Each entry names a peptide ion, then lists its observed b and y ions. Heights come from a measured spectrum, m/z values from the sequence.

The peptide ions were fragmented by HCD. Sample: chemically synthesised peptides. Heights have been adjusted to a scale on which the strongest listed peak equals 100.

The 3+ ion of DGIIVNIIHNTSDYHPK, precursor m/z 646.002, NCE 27
<p m="147.113" h="2.0"/> y1
<p m="173.056" h="3.0"/> b2
<p m="244.166" h="17.0"/> y2
<p m="286.140" h="44.0"/> b3
<p m="381.224" h="3.0"/> y3
<p m="399.224" h="8.0"/> b4
<p m="498.292" h="1.0"/> b5
<p m="544.288" h="11.0"/> y4
<p m="549.752" h="9.0"/> y9²⁺
<p m="606.294" h="9.0"/> y10²⁺
<p m="659.315" h="2.0"/> y5
<p m="662.836" h="4.0"/> y11²⁺
<p m="719.857" h="35.0"/> y12²⁺
<p m="746.347" h="3.0"/> y6
<p m="769.392" h="75.0"/> y13²⁺
<p m="825.934" h="100.0"/> y14²⁺
<p m="847.394" h="4.0"/> y7
<p m="882.476" h="2.0"/> y15²⁺
<p m="895.447" h="1.0"/> b16²⁺
<p m="961.437" h="7.0"/> y8
<p m="1098.496" h="13.0"/> y9
<p m="1211.580" h="5.0"/> y10

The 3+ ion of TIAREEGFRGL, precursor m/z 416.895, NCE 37
<p m="132.102" h="8.0"/> y1
<p m="189.123" h="3.0"/> y2
<p m="215.139" h="2.0"/> b2
<p m="345.224" h="2.0"/> y3
<p m="452.730" h="2.0"/> b8²⁺
<p m="482.254" h="3.0"/> y8²⁺
<p m="492.293" h="1.0"/> y4
<p m="517.773" h="100.0"/> y9²⁺
<p m="549.314" h="15.0"/> y5
<p m="571.320" h="1.0"/> b5
<p m="574.315" h="18.0"/> y10²⁺
<p m="678.357" h="9.0"/> y6
<p m="807.400" h="18.0"/> y7

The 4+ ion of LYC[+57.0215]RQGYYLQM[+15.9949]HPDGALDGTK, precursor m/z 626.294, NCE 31
<p m="147.113" h="24.0"/> y1
<p m="248.160" h="7.0"/> y2
<p m="277.155" h="21.0"/> b2
<p m="305.182" h="50.0"/> y3
<p m="389.687" h="3.0"/> b6²⁺
<p m="420.209" h="11.0"/> y4
<p m="437.219" h="17.0"/> y9²⁺
<p m="466.894" h="3.0"/> y13³⁺
<p m="471.219" h="6.0"/> b7²⁺
<p m="505.749" h="15.0"/> y10²⁺
<p m="521.249" h="3.0"/> y14³⁺
<p m="533.293" h="4.0"/> y5
<p m="552.750" h="3.0"/> b8²⁺
<p m="579.266" h="15.0"/> y11²⁺
<p m="593.286" h="5.0"/> b4
<p m="637.297" h="8.0"/> y17³⁺
<p m="643.296" h="8.0"/> y12²⁺
<p m="661.352" h="26.0"/> y7
<p m="689.330" h="9.0"/> y18³⁺
<p m="699.838" h="30.0"/> y13²⁺
<p m="721.345" h="61.0"/> b5
<p m="742.674" h="73.0"/> y19³⁺
<p m="776.378" h="48.0"/> y8
<p m="778.366" h="23.0"/> b6
<p m="781.369" h="32.0"/> y14²⁺
<p m="797.028" h="57.0"/> y20³⁺
<p m="862.901" h="4.0"/> y15²⁺
<p m="873.431" h="100.0"/> y9
<p m="891.412" h="5.0"/> y16²⁺
<p m="941.430" h="23.0"/> b7
<p m="985.438" h="3.0"/> b16²⁺
<p m="1010.490" h="14.0"/> y10
<p m="1104.493" h="10.0"/> b8

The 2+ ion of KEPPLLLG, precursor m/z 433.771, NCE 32
<p m="189.123" h="34.0"/> y2
<p m="258.145" h="5.0"/> b2
<p m="355.198" h="3.0"/> b3
<p m="452.250" h="6.0"/> b4
<p m="565.334" h="55.0"/> b5
<p m="609.397" h="5.0"/> y6
<p m="678.419" h="100.0"/> b6

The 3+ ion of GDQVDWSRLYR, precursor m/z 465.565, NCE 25
<p m="173.056" h="20.0"/> b2
<p m="175.119" h="2.0"/> y1
<p m="301.114" h="12.0"/> b3
<p m="304.187" h="2.0"/> y4²⁺
<p m="347.703" h="11.0"/> y5²⁺
<p m="400.183" h="2.0"/> b4
<p m="440.743" h="37.0"/> y6²⁺
<p m="451.266" h="2.0"/> y3
<p m="498.257" h="95.0"/> y7²⁺
<p m="547.791" h="100.0"/> y8²⁺
<p m="611.820" h="69.0"/> y9²⁺

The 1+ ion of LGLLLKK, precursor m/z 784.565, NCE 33
<p m="147.113" h="8.0"/> y1
<p m="171.113" h="3.0"/> b2
<p m="275.208" h="37.0"/> y2
<p m="284.197" h="100.0"/> b3
<p m="388.292" h="24.0"/> y3
<p m="397.281" h="69.0"/> b4
<p m="501.376" h="9.0"/> y4
<p m="510.365" h="13.0"/> b5
<p m="614.460" h="2.0"/> y5
<p m="638.460" h="5.0"/> b6
<p m="671.481" h="4.0"/> y6

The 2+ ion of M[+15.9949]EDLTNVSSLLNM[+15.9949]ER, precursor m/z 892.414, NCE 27
<p m="175.119" h="7.0"/> y1
<p m="277.085" h="25.0"/> b2
<p m="304.162" h="6.0"/> y2
<p m="392.112" h="51.0"/> b3
<p m="451.197" h="7.0"/> y3
<p m="505.196" h="23.0"/> b4
<p m="565.240" h="29.0"/> y4
<p m="606.244" h="13.0"/> b5
<p m="678.324" h="25.0"/> y5
<p m="720.287" h="7.0"/> b6
<p m="791.408" h="13.0"/> y6
<p m="819.355" h="24.0"/> b7
<p m="878.440" h="27.0"/> y7
<p m="906.387" h="4.0"/> b8
<p m="965.472" h="100.0"/> y8
<p m="993.419" h="2.0"/> b9
<p m="1064.541" h="23.0"/> y9
<p m="1106.503" h="2.0"/> b10
<p m="1178.583" h="35.0"/> y10
<p m="1219.588" h="2.0"/> b11
<p m="1279.631" h="37.0"/> y11
<p m="1392.715" h="8.0"/> y12
<p m="1507.742" h="7.0"/> y13

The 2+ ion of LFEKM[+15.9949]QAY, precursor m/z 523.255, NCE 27
<p m="182.081" h="71.0"/> y1
<p m="253.118" h="23.0"/> y2
<p m="261.160" h="47.0"/> b2
<p m="390.202" h="6.0"/> b3
<p m="397.199" h="15.0"/> b6²⁺
<p m="432.718" h="18.0"/> b7²⁺
<p m="466.713" h="15.0"/> y7²⁺
<p m="528.212" h="7.0"/> y4
<p m="656.307" h="26.0"/> y5
<p m="665.333" h="7.0"/> b5
<p m="785.350" h="100.0"/> y6
<p m="793.391" h="23.0"/> b6
<p m="864.428" h="29.0"/> b7
<p m="932.418" h="40.0"/> y7

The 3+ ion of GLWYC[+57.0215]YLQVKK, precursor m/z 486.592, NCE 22
<p m="147.113" h="1.0"/> y1
<p m="171.113" h="13.0"/> b2
<p m="357.192" h="2.0"/> b3
<p m="469.760" h="5.0"/> y7²⁺
<p m="502.335" h="1.0"/> y4
<p m="551.292" h="28.0"/> y8²⁺
<p m="644.331" h="100.0"/> y9²⁺
<p m="778.482" h="1.0"/> y6
<p m="938.513" h="3.0"/> y7

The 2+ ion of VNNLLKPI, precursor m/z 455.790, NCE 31
<p m="132.102" h="12.0"/> y1
<p m="214.119" h="31.0"/> b2
<p m="229.155" h="100.0"/> y2
<p m="328.162" h="18.0"/> b3
<p m="357.250" h="26.0"/> y3
<p m="441.246" h="7.0"/> b4
<p m="470.334" h="11.0"/> y4
<p m="583.418" h="5.0"/> y5
<p m="697.461" h="9.0"/> y6
<p m="811.504" h="8.0"/> y7

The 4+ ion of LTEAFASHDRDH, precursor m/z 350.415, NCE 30
<p m="156.077" h="51.0"/> y1
<p m="215.139" h="19.0"/> b2
<p m="256.112" h="5.0"/> y6³⁺
<p m="271.104" h="8.0"/> y2
<p m="271.620" h="37.0"/> y4²⁺
<p m="340.149" h="68.0"/> y5²⁺
<p m="344.182" h="17.0"/> b3
<p m="383.665" h="82.0"/> y6²⁺
<p m="415.219" h="12.0"/> b4
<p m="419.184" h="100.0"/> y7²⁺
<p m="427.205" h="23.0"/> y3
<p m="492.718" h="35.0"/> y8²⁺
<p m="528.236" h="38.0"/> y9²⁺
<p m="542.232" h="74.0"/> y4
<p m="679.291" h="28.0"/> y5
<p m="766.323" h="44.0"/> y6
<p m="837.360" h="30.0"/> y7